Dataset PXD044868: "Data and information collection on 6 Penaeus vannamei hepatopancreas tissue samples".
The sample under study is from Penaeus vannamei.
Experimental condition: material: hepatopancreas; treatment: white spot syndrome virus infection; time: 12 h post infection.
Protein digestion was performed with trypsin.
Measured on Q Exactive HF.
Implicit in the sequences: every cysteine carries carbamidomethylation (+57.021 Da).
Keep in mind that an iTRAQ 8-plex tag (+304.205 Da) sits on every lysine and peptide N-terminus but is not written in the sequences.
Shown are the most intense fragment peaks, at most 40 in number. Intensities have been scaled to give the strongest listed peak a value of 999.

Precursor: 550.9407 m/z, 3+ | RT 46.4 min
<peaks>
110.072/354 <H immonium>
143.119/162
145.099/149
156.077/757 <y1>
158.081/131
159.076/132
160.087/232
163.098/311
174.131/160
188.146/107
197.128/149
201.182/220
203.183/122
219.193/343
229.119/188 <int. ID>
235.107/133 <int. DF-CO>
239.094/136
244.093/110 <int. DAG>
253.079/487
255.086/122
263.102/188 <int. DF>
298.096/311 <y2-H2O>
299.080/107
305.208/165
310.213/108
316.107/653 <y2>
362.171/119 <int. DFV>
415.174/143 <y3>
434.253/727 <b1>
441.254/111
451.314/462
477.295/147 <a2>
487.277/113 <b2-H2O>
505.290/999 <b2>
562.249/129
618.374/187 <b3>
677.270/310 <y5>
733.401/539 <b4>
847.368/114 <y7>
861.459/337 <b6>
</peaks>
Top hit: EAIDAGIDFVCH
How sure: 99%
Modified residues: only the fixed ones
Formula: C65[13C]7H111N18[15N]O23S
Monoisotopic mass: 1649.8026 Da
Matched intensity: 61%
Backbone bonds with an ion: 10 of 11
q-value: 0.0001
Protein's organism: Penaeus vannamei
Observed mass: 1649.800 Da
Cleavage: one end was not made by the enzyme